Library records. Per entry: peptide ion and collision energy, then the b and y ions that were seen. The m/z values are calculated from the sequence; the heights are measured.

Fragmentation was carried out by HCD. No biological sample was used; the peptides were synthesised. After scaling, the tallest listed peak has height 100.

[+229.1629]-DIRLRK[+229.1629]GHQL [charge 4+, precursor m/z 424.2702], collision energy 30
- 345.197|37.0 = b1+
- 412.933|11.0 = y8+++
- 450.628|100.0 = y9+++
- 478.973|1.0 = b8+++

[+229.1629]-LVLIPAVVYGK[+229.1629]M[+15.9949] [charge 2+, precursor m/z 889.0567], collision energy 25
- 343.254|18.0 = b1+
- 442.323|24.0 = b2+
- 523.311|1.0 = y2+
- 555.315|2.0 = y8++
- 555.407|37.0 = b3+
- 580.333|4.0 = y3+
- 668.491|100.0 = b4+
- 743.396|5.0 = y4+
- 806.534|11.0 = b11++
- 836.581|2.0 = b6+
- 842.464|5.0 = y5+
- 935.649|2.0 = b7+
- 941.533|2.0 = y6+
- 1034.718|2.0 = b8+
- 1109.623|47.0 = y8+
- 1197.781|1.0 = b9+
- 1222.707|5.0 = y9+
- 1335.791|4.0 = y10+
- 1434.859|3.0 = y11+

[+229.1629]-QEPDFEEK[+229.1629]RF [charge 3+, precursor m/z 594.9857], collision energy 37
- 120.081|23.0 = Imm-F
- 166.086|5.0 = y1+
- 322.187|3.0 = y2+
- 340.226|22.0 = y3++
- 358.229|22.0 = b1+
- 404.748|11.0 = y4++
- 469.269|32.0 = y5++
- 487.271|49.0 = b2+
- 542.803|100.0 = y6++
- 584.324|3.0 = b3+
- 600.317|3.0 = y7++
- 648.843|38.0 = y8++
- 679.445|4.0 = y3+
- 699.351|90.0 = b4+
- 713.364|10.0 = y9++
- 731.385|9.0 = b8++
- 808.488|2.0 = y4+
- 846.419|9.0 = b5+
- 937.530|2.0 = y5+
- 975.462|11.0 = b6+
- 1084.599|3.0 = y6+
- 1104.505|9.0 = b7+
- 1199.626|1.0 = y7+
- 1296.679|10.0 = y8+
- 1425.721|2.0 = y9+

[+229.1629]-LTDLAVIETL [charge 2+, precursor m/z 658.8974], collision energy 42
- 132.102|8.0 = y1+
- 233.150|13.0 = y2+
- 343.254|7.0 = b1+
- 444.302|3.0 = b2+
- 559.329|39.0 = b3+
- 672.413|39.0 = b4+
- 743.450|100.0 = b5+
- 842.518|41.0 = b6+
- 955.603|3.0 = b7+

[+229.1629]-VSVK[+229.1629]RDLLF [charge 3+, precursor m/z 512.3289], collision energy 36
- 166.086|85.7 = y1+
- 279.170|28.6 = y2+
- 329.239|28.6 = b1+
- 416.271|35.7 = b2+
- 436.802|92.9 = b4++
- 515.339|28.6 = b3+
- 560.358|21.4 = y7++
- 572.366|21.4 = b6++
- 603.874|100.0 = y8++
- 628.908|28.6 = b7++
- 685.450|21.4 = b8++
- 1206.741|14.3 = y8+

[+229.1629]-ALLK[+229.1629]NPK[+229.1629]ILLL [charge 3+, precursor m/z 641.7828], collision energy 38
- 132.102|100.0 = y1+
- 245.186|2.2 = y2+
- 301.207|4.5 = b1+
- 414.291|7.9 = b2+
- 442.820|4.5 = b4++
- 499.842|7.9 = b5++
- 520.357|21.4 = y7++
- 527.375|2.2 = b3+
- 698.986|2.2 = y8++
- 726.997|1.1 = b7++
- 755.528|2.2 = y9++
- 783.539|1.1 = b8++
- 812.070|2.2 = y10++
- 840.081|1.1 = b9++
- 925.665|3.4 = y6+
- 998.676|1.1 = b5+
- 1039.708|4.5 = y7+

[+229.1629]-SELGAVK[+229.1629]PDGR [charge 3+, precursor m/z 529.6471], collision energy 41
- 175.119|36.0 = y1+
- 232.140|100.0 = y2+
- 317.202|7.0 = b1+
- 444.220|11.0 = y4+
- 446.245|21.0 = b2+
- 514.806|2.0 = y8++
- 559.329|7.0 = b3+
- 571.348|6.0 = y9++
- 572.361|21.0 = b7++
- 616.350|16.0 = b4+
- 635.869|4.0 = y10++
- 678.400|24.0 = b9++
- 687.387|24.0 = b5+
- 786.456|11.0 = b6+
- 1028.605|6.0 = y8+

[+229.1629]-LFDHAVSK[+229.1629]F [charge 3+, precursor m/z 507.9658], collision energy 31
- 166.086|2.0 = y1+
- 343.254|3.0 = b1+
- 371.708|100.0 = b4++
- 407.226|46.0 = b5++
- 456.761|7.0 = b6++
- 459.274|8.0 = y6++
- 490.323|4.0 = b2+
- 500.277|4.0 = b7++
- 523.344|14.0 = y2+
- 605.350|99.0 = b3+
- 610.376|85.0 = y3+
- 709.445|65.0 = y4+
- 742.409|12.0 = b4+
- 780.482|29.0 = y5+
- 813.446|4.0 = b5+

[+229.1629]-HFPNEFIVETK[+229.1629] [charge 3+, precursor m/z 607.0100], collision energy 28
- 353.221|3.0 = y4++
- 363.200|7.0 = b4++
- 367.229|4.0 = b1+
- 376.276|16.0 = y1+
- 427.722|59.0 = b5++
- 477.323|37.0 = y2+
- 501.256|100.0 = b6++
- 514.298|12.0 = b2+
- 557.798|39.0 = b7++
- 606.366|50.0 = y3+
- 671.853|5.0 = b9++
- 705.434|52.0 = y4+
- 725.393|2.0 = b4+
- 818.518|11.0 = y5+
- 854.436|8.0 = b5+
- 965.587|2.0 = y6+
- 1001.504|13.0 = b6+
- 1114.588|7.0 = b7+

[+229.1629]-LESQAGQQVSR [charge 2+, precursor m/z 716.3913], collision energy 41
- 175.119|93.0 = y1+
- 262.151|26.0 = y2+
- 343.254|71.0 = b1+
- 361.219|14.0 = y3+
- 472.297|75.0 = b2+
- 489.278|12.0 = y4+
- 559.329|41.0 = b3+
- 617.337|6.0 = y5+
- 674.358|26.0 = y6+
- 687.387|100.0 = b4+
- 745.395|31.0 = y7+
- 758.425|64.0 = b5+
- 815.446|60.0 = b6+
- 873.454|17.0 = y8+
- 943.505|56.0 = b7+
- 960.486|76.0 = y9+
- 1071.563|32.0 = b8+
- 1089.528|50.0 = y10+
- 1170.632|4.0 = b9+

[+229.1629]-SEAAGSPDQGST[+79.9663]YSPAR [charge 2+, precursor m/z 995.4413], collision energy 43
- 175.119|65.0 = y1+
- 317.202|46.0 = b1+
- 343.209|45.0 = y3+
- 430.241|21.0 = y4+
- 446.245|100.0 = b2+
- 517.282|75.0 = b3+
- 588.319|49.0 = b4+
- 593.304|41.0 = y5+
- 645.341|52.0 = b5+
- 732.373|68.0 = b6+
- 944.452|32.0 = b8+
- 1072.511|8.0 = b9+
- 1129.532|8.0 = b10+

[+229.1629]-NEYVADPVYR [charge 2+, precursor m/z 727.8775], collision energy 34
- 175.119|10.0 = y1+
- 338.182|2.0 = y2+
- 344.213|5.0 = b1+
- 473.256|9.0 = b2+
- 534.303|100.0 = y4+
- 636.319|9.0 = b3+
- 720.367|1.0 = y6+
- 735.387|7.0 = b4+
- 806.425|4.0 = b5+
- 819.436|1.0 = y7+
- 921.452|47.0 = b6+
- 982.499|2.0 = y8+
- 1117.573|2.0 = b8+

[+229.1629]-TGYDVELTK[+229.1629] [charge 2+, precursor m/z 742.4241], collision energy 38
- 331.218|40.0 = b1+
- 376.276|63.0 = y1+
- 388.239|26.0 = b2+
- 477.323|47.0 = y2+
- 551.303|17.0 = b3+
- 590.407|37.0 = y3+
- 666.330|100.0 = b4+
- 719.450|22.0 = y4+
- 765.398|18.0 = b5+
- 818.518|30.0 = y5+
- 894.441|39.0 = b6+
- 933.545|9.0 = y6+
- 1007.525|12.0 = b7+
- 1096.609|3.0 = y7+
- 1108.572|5.0 = b8+
- 1153.630|9.0 = y8+